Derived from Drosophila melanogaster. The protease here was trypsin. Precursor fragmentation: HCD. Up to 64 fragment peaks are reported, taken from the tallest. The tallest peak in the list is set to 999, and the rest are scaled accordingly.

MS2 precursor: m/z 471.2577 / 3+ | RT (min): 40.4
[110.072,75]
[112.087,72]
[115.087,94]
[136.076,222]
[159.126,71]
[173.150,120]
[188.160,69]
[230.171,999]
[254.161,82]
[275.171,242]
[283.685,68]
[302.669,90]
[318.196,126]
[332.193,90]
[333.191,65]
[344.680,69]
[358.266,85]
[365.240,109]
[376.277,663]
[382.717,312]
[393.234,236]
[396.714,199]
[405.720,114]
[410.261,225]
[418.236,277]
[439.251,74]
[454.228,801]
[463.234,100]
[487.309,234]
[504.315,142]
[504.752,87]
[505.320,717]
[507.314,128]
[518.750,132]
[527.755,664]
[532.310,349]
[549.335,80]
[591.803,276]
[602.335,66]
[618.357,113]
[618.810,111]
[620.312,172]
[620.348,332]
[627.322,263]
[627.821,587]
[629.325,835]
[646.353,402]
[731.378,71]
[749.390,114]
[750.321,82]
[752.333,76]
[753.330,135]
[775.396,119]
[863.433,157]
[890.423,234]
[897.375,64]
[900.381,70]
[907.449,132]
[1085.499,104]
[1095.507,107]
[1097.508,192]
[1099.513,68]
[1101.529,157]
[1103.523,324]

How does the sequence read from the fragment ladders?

The neutral mass of the precursor (m/z 471.2577, 3+) is 1410.751 Da.

From the C-terminus, the y series, with water plus one proton (19.018) as its origin:
y1 376.277: +357.259 = K(+229.16)
y2 505.320: +129.043 = E
y3 620.348: +115.028 = D
y4 749.390: +129.042 = E
y5 863.433: +114.043 = N
Final y -> MH+: 548.33 = a gap, perhaps R + Y, after taking off the terminal +229.16

For the b series, read from the N-terminus and start from a proton (1.007):
b1 393.234: +392.227 = Y with the terminal +229.16
b2 549.335: +156.101 = R
b? 907.449: +358.114 = unidentified residues
Between the last b ion and the whole peptide (MH+ - H2O): 486.30 = a gap, perhaps E + K(+229.16)

The peptide assignment is (tmt)-YRNEDEK(tmt), for which the calculated mass is 1410.751 Da.

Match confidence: secure
What each peak is: 112.087 Imm-R-NH3, 136.076 Imm-Y, 230.171 whole tag, 275.171 b(2)++, 332.193 b(3)++, 358.266 y(1)-H2O+, 365.240 a(1)+, 376.277 y(1)+, 393.234 b(1)+, 396.714 b(4)++, 454.228 b(5)++, 487.309 y(2)-H2O+, 505.320 y(2)+, 518.750 b(6)++, 532.310 b(2)-NH3+, 549.335 b(2)+, 602.335 y(3)-H2O+, 620.348 y(3)+, 646.353 b(3)-NH3+, 731.378 y(4)-H2O+, 749.390 y(4)+, 775.396 b(4)-NH3+, 863.433 y(5)+, 890.423 b(5)-NH3+, 907.449 b(5)+